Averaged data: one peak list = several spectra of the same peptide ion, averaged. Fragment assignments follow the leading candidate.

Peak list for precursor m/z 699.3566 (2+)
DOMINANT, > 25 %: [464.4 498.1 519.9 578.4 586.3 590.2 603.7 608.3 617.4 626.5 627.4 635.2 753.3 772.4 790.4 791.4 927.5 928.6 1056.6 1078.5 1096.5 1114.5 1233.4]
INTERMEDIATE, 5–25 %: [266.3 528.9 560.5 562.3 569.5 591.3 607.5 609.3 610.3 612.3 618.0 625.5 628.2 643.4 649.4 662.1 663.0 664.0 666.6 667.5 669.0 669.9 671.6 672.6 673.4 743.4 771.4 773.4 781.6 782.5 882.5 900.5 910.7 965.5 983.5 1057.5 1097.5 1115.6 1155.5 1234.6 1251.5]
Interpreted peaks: 790.4 = y6, 927.5 = y7, 464.4 = y7^2, 1056.6 = y8, 528.9 = y8^2, 1155.5 = y9, 578.4 = y9^2, 635.2 = y10^2, 608.3 = b5, 771.4 = b6, 900.5 = b7, 1114.5 = b9, 1251.5 = b10, 626.5 = b10^2, 753.3 = b6-18, 983.5 = b8-18, 1096.5 = b9-18, 743.4 = a6, 791.4 = y6 M+1, 928.6 = y7 M+1, 1057.5 = y8 M+1, 1097.5 = b9-18 M+1, 1115.6 = b9 M+1
Interpretation: EIVEHYETLHK (secure, 99%)
Mods: none
Chemical formula: C63H96N16O20
Calculated monoisotopic mass: 1396.6987 Da
Share of listed intensity explained: 52%
Backbone bonds with an ion: 9 of 10
From protein: V-type proton ATPase catalytic subunit A (vma1, P31406)
Residues: 598-608
Residues whose order the peaks leave open: T8-L9

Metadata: Sample origin: Schizosaccharomyces pombe. Note that fragmentation was by CID. Low-resolution MS/MS; allow 0.5 m/z on fragment masses.